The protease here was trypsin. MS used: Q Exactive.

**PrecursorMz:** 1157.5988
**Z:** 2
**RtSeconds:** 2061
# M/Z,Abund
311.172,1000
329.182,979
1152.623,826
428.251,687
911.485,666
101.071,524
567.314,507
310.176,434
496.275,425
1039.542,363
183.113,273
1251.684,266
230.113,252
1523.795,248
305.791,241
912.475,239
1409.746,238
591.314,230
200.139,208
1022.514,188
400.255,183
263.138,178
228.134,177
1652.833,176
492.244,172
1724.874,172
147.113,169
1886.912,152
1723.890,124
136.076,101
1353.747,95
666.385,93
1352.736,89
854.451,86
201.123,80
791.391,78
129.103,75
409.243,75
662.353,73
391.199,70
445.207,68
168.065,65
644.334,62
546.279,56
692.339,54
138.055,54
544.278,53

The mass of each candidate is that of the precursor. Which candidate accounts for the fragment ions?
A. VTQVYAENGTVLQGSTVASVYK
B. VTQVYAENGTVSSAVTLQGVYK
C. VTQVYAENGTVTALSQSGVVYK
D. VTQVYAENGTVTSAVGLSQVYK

Answer: A, VTQVYAENGTVLQGSTVASVYK. Count of matched b and y ions: 22 for A, 16 for B, 16 for C and 16 for D.

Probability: 99%
Peak labels:
y_1 147.113
y_2 310.176
y_3 409.243
y_4 496.275
y_5 567.314
y_6 666.385
y_8 854.451
y_9 911.485
y_10 1039.542
y_11 1152.623
y_12 1251.684
y_13 1352.736
y_14 1409.746
y_15 1523.795
y_16 1652.833
y_17 1723.890
b_2 201.123
b_3 329.182
b_4 428.251
b_5 591.314
b_6 662.353
b_7 791.391
y_1-H2O 129.103
y_10-NH3 1022.514
b_2-H2O 183.113
b_3-H2O 311.172
b_6-H2O 644.334
a_4 400.255
internal-QV-CO 200.139
internal-QV 228.134
internal-TQ 230.113
internal-VY 263.138
internal-QVY 391.199
internal-TQVY 492.244
immonium Q 101.071
immonium Y 136.076
y_13 isotope 1353.747